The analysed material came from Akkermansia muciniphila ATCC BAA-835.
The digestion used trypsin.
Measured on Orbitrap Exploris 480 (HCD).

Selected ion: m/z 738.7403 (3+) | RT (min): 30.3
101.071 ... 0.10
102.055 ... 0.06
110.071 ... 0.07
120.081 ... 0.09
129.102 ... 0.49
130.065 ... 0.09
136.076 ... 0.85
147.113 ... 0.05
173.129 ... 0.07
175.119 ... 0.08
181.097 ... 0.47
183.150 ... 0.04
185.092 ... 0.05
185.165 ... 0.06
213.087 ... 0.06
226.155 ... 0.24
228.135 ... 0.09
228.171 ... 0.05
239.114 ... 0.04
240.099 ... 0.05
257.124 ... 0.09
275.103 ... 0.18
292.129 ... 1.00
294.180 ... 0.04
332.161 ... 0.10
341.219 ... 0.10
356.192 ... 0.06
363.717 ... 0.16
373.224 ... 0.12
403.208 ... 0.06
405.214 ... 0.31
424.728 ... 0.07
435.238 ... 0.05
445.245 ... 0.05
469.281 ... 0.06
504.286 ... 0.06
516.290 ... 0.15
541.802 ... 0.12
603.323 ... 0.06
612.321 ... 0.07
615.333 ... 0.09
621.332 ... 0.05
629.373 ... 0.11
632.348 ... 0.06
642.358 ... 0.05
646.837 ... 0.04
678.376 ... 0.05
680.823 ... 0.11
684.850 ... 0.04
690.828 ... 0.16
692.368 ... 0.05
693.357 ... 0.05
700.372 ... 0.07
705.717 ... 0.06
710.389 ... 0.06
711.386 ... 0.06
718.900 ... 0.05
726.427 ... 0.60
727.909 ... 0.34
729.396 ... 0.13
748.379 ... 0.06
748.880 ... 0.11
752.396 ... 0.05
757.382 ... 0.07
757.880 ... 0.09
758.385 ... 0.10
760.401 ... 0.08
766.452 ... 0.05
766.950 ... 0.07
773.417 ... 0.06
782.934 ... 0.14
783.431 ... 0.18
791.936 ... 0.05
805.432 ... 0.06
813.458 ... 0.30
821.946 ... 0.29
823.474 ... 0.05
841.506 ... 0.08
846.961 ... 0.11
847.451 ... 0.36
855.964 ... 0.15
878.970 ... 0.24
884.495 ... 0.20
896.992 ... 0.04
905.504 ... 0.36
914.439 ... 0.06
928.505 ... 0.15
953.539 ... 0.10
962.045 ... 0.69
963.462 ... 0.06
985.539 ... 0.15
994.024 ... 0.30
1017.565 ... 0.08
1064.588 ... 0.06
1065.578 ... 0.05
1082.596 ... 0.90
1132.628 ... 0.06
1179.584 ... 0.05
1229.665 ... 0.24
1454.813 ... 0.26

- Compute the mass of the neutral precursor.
  (m/z − 1.00728) × 3 = 2213.199 Da.

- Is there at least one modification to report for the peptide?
  Modifications to report: none.

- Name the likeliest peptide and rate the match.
  YQIVQQPKFPTASPLLNNR - very strong

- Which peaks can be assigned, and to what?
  {"imm(Q)": 101.071, "imm(F)": 120.081, "imm(Y)": 136.076, "y1": 175.119, "SP internal": 185.092, "PK internal": 226.155, "VQ internal": 228.135, "QQ internal": 257.124, "b2-NH3": 275.103, "b2": 292.129, "QIV internal": 341.219, "VQQ internal": 356.192, "y6²⁺": 363.717, "PKF internal": 373.224, "y3": 403.208, "b3": 405.214, "QIVQ internal": 469.281, "b4": 504.286, "y4": 516.290, "y10²⁺": 541.802, "b10²⁺": 615.333, "y5": 629.373, "PKFPTA internal": 642.358, "y13-H2O²⁺": 718.900, "y6": 726.427, "y13²⁺": 727.909, "b6": 760.401, "y14-H2O²⁺": 782.934, "y14-NH3²⁺": 783.431, "y14²⁺": 791.936, "y7": 813.458, "y15-H2O²⁺": 846.961, "y15-NH3²⁺": 847.451, "y15²⁺": 855.964, "y8": 884.495, "y16-NH3²⁺": 896.992, "y16²⁺": 905.504, "y17-NH3²⁺": 953.539, "y17²⁺": 962.045, "b8": 985.539, "y18-NH3²⁺": 1017.565, "y10-H2O": 1064.588, "y10-NH3": 1065.578, "y10": 1082.596, "b10": 1229.665, "y13": 1454.813}

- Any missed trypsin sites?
  Cleavage did not occur after K8; the total is 1.

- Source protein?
  Type I restriction enzyme endonuclease subunit (Amuc_1913, B2UNL0), residues 122 to 140.